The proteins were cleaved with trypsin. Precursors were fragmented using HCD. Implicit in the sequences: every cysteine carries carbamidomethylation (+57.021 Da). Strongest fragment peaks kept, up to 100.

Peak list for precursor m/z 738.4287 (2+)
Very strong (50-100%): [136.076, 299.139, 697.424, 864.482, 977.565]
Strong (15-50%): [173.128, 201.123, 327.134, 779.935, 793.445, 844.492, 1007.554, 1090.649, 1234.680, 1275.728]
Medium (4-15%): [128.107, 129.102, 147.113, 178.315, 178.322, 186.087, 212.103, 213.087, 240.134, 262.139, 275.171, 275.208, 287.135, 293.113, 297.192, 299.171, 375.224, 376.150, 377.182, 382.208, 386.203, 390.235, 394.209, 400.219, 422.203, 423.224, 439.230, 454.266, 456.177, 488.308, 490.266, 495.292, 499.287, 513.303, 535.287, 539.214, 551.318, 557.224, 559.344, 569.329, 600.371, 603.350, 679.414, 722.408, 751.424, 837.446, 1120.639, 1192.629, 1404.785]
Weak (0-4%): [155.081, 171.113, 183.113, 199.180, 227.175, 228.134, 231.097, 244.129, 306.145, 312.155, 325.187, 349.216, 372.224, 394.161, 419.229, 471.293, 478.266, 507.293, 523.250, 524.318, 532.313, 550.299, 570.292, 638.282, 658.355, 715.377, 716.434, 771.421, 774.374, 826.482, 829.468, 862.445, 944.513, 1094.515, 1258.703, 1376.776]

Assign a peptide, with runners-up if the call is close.
1. VTGQLLAAYALLDK - very strong

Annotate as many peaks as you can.
129.102 [y1-H2O]; 136.076 [immonium Y]; 147.113 [y1]; 173.128 [a2]; 183.113 [b2-H2O]; 201.123 [b2]; 240.134 [b3-H2O]; 244.129 [y2-H2O]; 262.139 [y2]; 287.135 [int(TGQ)]; 299.171 [int(GQL)]; 306.145 [int(AAY)]; 375.224 [y3]; 377.182 [int(AAYA)]; 386.203 [b4]; 400.219 [int(TGQL)]; 419.229 [int(LAAY)]; 471.293 [a5]; 488.308 [y4]; 499.287 [b5]; 559.344 [y5]; 722.408 [y6]; 793.445 [y7]; 864.482 [y8]; 977.565 [y9]; 1090.649 [y10]; 1258.703 [y12-NH3]; 1275.728 [y12]; 1376.776 [y13]
Probable second peptide in the scan: YYETVGPGLNIYFPPIDKK [z=3] - 275.208 [y2]; 327.134 [b2]; 390.235 [y3]; 456.177 [b3]; 557.224 [b4]; 600.371 [y5]; 697.424 [y6]; 844.492 [y7]; 1007.554 [y8]; 1094.515 [b10]; 1120.639 [y9]; 1234.680 [y10]; 1404.785 [y12]